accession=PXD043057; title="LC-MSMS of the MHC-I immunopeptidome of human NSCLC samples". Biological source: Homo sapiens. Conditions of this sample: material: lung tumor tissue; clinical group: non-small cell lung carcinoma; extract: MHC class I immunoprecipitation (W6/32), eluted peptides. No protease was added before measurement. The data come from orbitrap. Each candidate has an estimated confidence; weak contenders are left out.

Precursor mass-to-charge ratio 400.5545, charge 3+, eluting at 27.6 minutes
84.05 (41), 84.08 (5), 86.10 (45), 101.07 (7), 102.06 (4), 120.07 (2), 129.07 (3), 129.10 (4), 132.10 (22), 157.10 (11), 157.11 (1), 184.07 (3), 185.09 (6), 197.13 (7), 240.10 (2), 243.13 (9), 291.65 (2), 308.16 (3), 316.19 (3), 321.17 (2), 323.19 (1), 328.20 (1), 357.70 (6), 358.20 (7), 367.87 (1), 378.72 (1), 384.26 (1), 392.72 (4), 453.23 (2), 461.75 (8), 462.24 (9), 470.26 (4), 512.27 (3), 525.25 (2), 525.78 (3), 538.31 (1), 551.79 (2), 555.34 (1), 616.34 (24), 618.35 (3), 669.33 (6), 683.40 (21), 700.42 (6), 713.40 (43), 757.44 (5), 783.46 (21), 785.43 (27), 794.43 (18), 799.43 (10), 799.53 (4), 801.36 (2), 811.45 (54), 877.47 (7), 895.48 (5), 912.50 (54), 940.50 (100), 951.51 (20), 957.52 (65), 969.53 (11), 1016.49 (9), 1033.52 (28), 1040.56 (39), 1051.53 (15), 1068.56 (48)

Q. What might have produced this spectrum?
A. ELRRQQEQL, 98%

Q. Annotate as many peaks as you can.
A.
- 132.10: y1
- 957.52: y7
- 243.13: b2
- 555.34: b4
- 683.40: b5
- 811.45: b6
- 940.50: b7
- 1068.56: b8
- 470.26: y7-H2O^2
- 538.31: b4-NH3
- 794.43: b6-NH3
- 461.75: b7-H2O^2
- 462.24: b7-NH3^2
- 1051.53: b8-NH3
- 525.78: b8-H2O^2
- 102.06: a1
- 783.46: a6
- 912.50: a7
- 1040.56: a8
- 84.05: imm. E-H2O
- 86.10: imm. L/I
- 101.07: imm. Q

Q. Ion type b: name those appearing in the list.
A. b2, b4, b5, b6, b7 and b8.

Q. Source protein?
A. Scaffold attachment factor B2 (SAFB2, Q14151), residues 711 to 719.

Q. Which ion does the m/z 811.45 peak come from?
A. The annotation at m/z 811.45 is b6, which stands for the first 6 residues (ELRRQQ), charge 1+.

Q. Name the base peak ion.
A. m/z: 940.50 | Ion: b7 | Description: the first 7 residues (ELRRQQE), charge 1+